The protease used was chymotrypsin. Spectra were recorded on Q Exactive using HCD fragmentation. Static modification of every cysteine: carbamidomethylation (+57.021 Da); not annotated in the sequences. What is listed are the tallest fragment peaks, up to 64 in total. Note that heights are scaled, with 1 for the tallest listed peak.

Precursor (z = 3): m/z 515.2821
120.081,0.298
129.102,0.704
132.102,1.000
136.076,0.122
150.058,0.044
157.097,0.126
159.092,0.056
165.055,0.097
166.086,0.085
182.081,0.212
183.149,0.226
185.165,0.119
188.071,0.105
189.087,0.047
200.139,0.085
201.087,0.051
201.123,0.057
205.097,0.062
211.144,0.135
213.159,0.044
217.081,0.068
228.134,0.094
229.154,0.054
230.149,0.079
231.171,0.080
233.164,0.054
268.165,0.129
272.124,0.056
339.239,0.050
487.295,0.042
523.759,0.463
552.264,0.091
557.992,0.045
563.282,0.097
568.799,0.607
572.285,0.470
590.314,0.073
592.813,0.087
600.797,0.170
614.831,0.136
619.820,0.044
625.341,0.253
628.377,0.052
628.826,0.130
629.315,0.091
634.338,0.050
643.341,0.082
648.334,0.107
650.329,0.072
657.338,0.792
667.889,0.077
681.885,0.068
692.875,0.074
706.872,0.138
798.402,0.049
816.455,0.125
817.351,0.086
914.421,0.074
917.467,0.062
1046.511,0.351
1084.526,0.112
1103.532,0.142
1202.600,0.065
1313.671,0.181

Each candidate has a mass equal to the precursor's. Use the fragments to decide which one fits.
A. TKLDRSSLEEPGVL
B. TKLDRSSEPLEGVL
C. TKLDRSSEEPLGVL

Option: C; peptide: TKLDRSSEEPLGVL.

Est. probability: 0.98
Peak annotations:
| m/z | ion |
|---|---|
| 132.102 | y1 |
| 657.338 | b12 2+ |
| 129.102 | GV-CO internal |
| 572.285 | b10 2+ |
| 523.759 | b9 2+ |
| 1046.511 | b9 |
| 183.149 | PL-CO internal |
| 1313.671 | b12 |
| 706.872 | b13 2+ |
| 211.144 | PL internal |
| 628.826 | b11 2+ |
| 268.165 | PLG internal |
| 157.097 | GV internal |
| 648.334 | b12-H2O 2+ |
| 563.282 | b10-H2O 2+ |
| 231.171 | y2 |
| 230.149 | b2 |
| 217.081 | SE internal |
| 917.467 | b8 |
| 189.087 | SE-CO internal |
| 619.820 | b11-H2O 2+ |
| 213.159 | y2-H2O |